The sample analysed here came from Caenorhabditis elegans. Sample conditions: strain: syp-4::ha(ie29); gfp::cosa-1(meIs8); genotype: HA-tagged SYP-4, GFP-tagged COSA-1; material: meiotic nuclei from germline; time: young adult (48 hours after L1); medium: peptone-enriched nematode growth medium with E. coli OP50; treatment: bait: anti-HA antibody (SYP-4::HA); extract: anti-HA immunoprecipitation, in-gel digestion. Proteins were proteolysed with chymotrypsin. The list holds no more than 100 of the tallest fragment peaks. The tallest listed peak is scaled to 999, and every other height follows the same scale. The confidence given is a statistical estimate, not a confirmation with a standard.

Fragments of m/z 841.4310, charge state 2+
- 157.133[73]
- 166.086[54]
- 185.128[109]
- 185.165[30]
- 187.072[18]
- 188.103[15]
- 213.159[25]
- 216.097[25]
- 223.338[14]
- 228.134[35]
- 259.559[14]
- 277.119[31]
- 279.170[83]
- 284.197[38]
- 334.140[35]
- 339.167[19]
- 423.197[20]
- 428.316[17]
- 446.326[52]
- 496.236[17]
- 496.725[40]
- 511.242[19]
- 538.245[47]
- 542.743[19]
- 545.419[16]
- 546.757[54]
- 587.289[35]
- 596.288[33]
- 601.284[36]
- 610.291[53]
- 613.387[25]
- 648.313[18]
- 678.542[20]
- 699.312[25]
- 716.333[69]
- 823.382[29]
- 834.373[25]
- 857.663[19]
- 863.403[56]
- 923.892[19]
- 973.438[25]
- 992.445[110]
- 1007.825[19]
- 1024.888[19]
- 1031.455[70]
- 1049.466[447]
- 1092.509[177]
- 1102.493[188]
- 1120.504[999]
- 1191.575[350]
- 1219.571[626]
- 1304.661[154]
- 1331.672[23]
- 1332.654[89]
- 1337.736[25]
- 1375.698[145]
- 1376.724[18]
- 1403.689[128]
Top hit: NTGRGTEFEGAVIALF
Match probability: 99%
Modifications: none; Molecular formula: C75H116N20O24; Calculated monoisotopic mass: 1680.8471 Da; Bond coverage: 11 of 15; Protein: Translocon Sec61/SecY plug domain-containing protein (sec-61.a, O18239); Specificity: one end was not made by the enzyme
Fragment ions: 157.133 [int. IA-CO] | 166.086 [y1] | 185.128 [int. IA] | 185.165 [int. VI-CO] | 187.072 [int. EG] | 188.103 [a2] | 213.159 [int. VI] | 216.097 [b2] | 228.134 [int. GAV] | 277.119 [int. EF] | 279.170 [y2] | 284.197 [int. AVI] | 334.140 [int. FEG] | 423.197 [b8-H2O++] | 496.725 [b9++] | 587.289 [b6] | 601.284 [b12-H2O++] | 610.291 [b12++] | 699.312 [b7-NH3] | 716.333 [b7] | 863.403 [b8] | 992.445 [b9] | 1031.455 [b10-H2O] | 1049.466 [b10] | 1092.509 [a11] | 1102.493 [b11-H2O] | 1120.504 [b11] | 1191.575 [a12] | 1219.571 [b12] | 1304.661 [a13] | 1332.654 [b13] | 1375.698 [a14] | 1403.689 [b14]